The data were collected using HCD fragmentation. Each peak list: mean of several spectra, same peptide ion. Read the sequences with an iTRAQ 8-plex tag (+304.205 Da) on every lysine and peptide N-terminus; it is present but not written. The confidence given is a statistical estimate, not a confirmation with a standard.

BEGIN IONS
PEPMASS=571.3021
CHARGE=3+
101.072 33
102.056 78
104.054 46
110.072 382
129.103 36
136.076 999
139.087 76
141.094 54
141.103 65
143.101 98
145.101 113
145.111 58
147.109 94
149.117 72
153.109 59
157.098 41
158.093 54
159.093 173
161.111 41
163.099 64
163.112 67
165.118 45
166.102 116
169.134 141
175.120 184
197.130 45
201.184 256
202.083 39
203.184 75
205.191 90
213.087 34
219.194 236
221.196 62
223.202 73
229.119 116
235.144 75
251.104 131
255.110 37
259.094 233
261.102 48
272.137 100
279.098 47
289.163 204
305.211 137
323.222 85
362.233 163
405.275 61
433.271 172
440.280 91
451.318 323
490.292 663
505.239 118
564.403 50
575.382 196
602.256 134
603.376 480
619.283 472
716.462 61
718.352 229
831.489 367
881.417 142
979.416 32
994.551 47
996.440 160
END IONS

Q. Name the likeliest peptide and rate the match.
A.
  GAGLLDYVNSENR 99%

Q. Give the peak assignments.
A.
- y1, 175.120
- y2, 289.163
- y4, 505.239
- y5, 619.283
- y6, 718.352
- y7, 881.417
- y8, 996.440
- b1, 362.233
- b2, 433.271
- b3, 490.292
- b4, 603.376
- b5, 716.462
- b6, 831.489
- b7, 994.551
- y1-17, 158.093
- y2-17, 272.137
- y5-17, 602.256
- y8-17, 979.416
- a2, 405.275
- a4, 575.382
- internal NS, 202.083
- internal LD, 229.119
- internal DY-28, 251.104
- internal DY, 279.098
- Imm-E, 102.056
- Imm-Y, 136.076
- cleaved tag, 305.211